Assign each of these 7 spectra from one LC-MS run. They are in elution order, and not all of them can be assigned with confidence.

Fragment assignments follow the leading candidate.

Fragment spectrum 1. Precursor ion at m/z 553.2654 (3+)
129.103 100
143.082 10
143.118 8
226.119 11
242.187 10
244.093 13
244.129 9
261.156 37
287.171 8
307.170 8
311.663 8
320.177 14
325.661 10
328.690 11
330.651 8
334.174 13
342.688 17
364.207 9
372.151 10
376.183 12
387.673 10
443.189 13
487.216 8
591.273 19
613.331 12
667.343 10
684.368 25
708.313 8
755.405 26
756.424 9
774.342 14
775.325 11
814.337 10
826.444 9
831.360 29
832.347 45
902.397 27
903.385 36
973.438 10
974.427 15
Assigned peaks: 261.16: y2, 376.18: y3, 591.27: y5, 775.33: y7, 832.35: y8, 903.39: y9, 974.43: y10, 242.19: b2, 613.33: b5, 307.17: b5^2+, 684.37: b6, 342.69: b6^2+, 755.41: b7, 826.44: b8, 129.10: y1-H2O, 244.13: y2-NH3, 487.22: y4-NH3, 330.65: y6-H2O^2+, 814.34: y8-H2O, 443.19: y9-H2O^2+, 667.34: b6-NH3, 334.17: b6-NH3^2+, 143.08: internal AA, 244.09: internal DQ, 372.15: internal DQQ
Peptide matches:
1. LKDQQAAAGN[-17.0265]SSQDNK, probability 70%

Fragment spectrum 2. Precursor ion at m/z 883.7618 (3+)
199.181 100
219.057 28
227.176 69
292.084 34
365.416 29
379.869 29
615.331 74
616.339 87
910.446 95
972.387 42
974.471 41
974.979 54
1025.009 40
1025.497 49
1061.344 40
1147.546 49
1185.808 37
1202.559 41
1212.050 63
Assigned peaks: 910.45: y16^2+, 974.47: y17^2+, 1025.01: y18^2+, 227.18: b2, 1202.56: y21-H2O^2+, 199.18: a2, 974.98: y17^2+ iso1
Peptide matches:
1. LIEDETQATTNNTVEKDNNTLER isolated at M+1, probability 60%

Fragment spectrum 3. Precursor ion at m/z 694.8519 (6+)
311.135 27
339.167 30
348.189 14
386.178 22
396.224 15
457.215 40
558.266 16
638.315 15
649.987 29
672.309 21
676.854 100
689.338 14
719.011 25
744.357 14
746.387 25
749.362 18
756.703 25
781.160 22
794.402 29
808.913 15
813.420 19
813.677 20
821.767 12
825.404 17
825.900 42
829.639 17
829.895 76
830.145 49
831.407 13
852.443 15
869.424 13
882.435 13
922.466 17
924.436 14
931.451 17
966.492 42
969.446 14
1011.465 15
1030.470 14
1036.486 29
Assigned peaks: 348.19: y3, 924.44: y8, 746.39: y13^2+, 386.18: b3, 457.22: b4, 558.27: b5, 672.31: b6, 966.49: b25^3+
Peptide matches:
1. RNDATNNQELDKNSTELLNYLKPKPLNDGYENISNK isolated at M+1, probability 50%

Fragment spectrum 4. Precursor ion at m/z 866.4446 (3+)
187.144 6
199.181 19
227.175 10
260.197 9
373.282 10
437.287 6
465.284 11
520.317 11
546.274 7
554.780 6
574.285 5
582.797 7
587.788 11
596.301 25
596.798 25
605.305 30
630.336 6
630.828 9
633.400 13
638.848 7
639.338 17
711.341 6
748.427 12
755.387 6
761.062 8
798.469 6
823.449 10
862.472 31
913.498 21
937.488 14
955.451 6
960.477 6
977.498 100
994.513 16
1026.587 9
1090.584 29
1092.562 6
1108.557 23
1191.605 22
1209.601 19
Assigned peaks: 260.20: y2, 748.43: y6, 862.47: y7, 596.80: y10^2+, 798.47: y7-CH4SO, 587.79: y10-H2O^2+
Peptide matches:
1. GIYKGDLAMVDQISENNLEVM[+15.9949]LK isolated at M+1, probability 35%
2. GIYKGDLAMVDQISEN[+0.9840]NLEVM[+15.9949]LK, probability 10%
The extra dalton could be deamidation or an isotope peak.

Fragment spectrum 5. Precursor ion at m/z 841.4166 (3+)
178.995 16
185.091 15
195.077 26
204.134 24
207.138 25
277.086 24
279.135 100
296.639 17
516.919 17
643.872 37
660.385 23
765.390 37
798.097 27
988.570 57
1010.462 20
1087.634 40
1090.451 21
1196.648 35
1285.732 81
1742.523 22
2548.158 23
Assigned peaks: 204.13: y2, 660.39: y6, 988.57: y9, 1087.63: y10, 1285.73: y12
Peptide matches:
1. ETEPSTSDIEM[+15.9949]PTVSQLLETLGK isolated at M+1, probability 60%

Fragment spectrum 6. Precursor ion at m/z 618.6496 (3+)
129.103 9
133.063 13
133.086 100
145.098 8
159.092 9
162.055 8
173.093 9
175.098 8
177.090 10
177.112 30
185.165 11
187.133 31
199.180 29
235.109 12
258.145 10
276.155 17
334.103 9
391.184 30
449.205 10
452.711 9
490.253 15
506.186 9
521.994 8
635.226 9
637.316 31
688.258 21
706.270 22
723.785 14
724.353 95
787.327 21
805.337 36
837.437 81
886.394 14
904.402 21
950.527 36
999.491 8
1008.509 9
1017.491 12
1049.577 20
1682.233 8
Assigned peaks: 276.16: y2, 391.18: y3, 490.25: y4, 637.32: y5, 724.35: y6, 837.44: y7, 950.53: y8, 1049.58: y9, 173.09: b2, 506.19: b4, 635.23: b5, 706.27: b6, 805.34: b7, 904.40: b8, 1017.49: b9, 129.10: y1-H2O, 258.15: y2-H2O, 688.26: b6-H2O, 787.33: b7-H2O, 886.39: b8-H2O, 999.49: b9-H2O, 145.10: a2, 235.11: internal SF, 334.10: internal DW[+31.9898], 449.21: internal SFVD, 159.09: Imm-W
Peptide matches:
1. TADW[+31.9898]EAVVLISFVDEK, probability 85%

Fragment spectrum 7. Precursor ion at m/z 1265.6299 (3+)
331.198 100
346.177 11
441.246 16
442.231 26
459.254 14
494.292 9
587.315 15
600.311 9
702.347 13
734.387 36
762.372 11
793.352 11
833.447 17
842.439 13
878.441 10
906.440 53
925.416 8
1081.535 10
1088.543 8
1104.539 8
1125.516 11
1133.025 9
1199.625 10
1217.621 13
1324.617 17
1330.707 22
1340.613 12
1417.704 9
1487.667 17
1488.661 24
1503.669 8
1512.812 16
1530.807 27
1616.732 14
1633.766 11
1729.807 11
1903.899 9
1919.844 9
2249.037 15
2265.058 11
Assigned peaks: 331.20: y3, 459.25: y4, 587.32: y5, 734.39: y6, 833.45: y7, 1340.61: y11, 1503.67: y12, 1919.84: y16, 2265.06: y19, 1133.03: y19^2+, 702.35: b7, 906.44: b9, 1104.54: b11, 1217.62: b12, 1330.71: b13, 1530.81: b15, 441.25: y4-H2O, 442.23: y4-NH3, 842.44: b9-CH4SO, 1199.63: b12-H2O, 1512.81: b15-H2O, 878.44: a9, 346.18: internal FPT
Peptide matches:
1. LGAEM[+15.9949]LAGFPTLLSLPFTSSLEYNETM[+31.9898]VFQQPSK, probability 40%

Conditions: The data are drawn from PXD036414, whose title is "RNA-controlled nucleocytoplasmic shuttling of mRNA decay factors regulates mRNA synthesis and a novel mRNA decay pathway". Derived from Saccharomyces cerevisiae. FLAG-tagged Xrn1 interactome affinity purified from yeast, separated by SDS-PAGE, in-gel trypsin digestion, LC-MS/MS on Q Exactive. Conditions of this sample: treatment: anti-FLAG pull-down (bait Xrn1-FLAG); extract: SDS-PAGE in-gel tryptic digest. The proteins underwent trypsin digestion. Instrument = Q Exactive; fragmentation = HCD.